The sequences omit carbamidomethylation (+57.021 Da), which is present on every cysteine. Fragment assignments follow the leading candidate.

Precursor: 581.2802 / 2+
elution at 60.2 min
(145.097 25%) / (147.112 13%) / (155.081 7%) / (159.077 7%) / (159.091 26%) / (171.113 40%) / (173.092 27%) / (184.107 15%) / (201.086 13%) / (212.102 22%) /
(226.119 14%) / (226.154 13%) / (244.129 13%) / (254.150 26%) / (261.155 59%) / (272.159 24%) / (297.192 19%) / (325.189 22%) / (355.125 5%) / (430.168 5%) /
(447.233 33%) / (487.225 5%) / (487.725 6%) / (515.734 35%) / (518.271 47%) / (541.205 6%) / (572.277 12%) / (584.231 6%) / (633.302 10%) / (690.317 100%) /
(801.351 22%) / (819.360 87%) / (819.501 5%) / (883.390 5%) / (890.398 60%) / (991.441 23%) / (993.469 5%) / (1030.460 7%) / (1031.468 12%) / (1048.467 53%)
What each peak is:
147.11 y1 +K
261.16 y2 +N
447.23 y3 +W
518.27 y4 +A
633.30 y5 +D
690.32 y6 +G
819.36 y7 +E
890.40 y8 +A
991.44 y9 +T
1048.47 y10 +G
171.11 b2 +LG
272.16 b3 +T
244.13 y2-17
801.35 y7-18
487.23 y9-18(2+)
1030.46 y10-18
515.73 y10-18(2+)
254.15 b3-18
325.19 b4-18
883.39 b9-18
572.28 precursor-18(2+)
145.10 int TA-28
155.08 int TA-18
159.08 int GT
173.09 int TA
201.09 int AE
430.17 int GDAW
159.09 imm W
487.73 y9-18(2+) 13C
Assignment: LGTAEGDAWNK
Probability correct: 0.99
Also possible: n/a
Modified residues: none
Formula: C50H76N14O18
Monoisotopic mass: 1160.5462 Da
Matched intensity: 87%
Bonds covered: 10 of 10
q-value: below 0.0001
From protein: Malate dehydrogenase (mdh, P61973)
Location: 216-226
Protein's organism: Bdellovibrio bacteriovorus
Measured neutral mass: 1160.546 Da

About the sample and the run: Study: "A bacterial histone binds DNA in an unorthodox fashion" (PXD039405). Experimental condition: organism: Bdellovibrio bacteriovorus; material: cells; extract: whole cell extract; method: Q Exactive, HCD, 120 min gradient. enzyme=trypsin. Method used for fragmentation: HCD.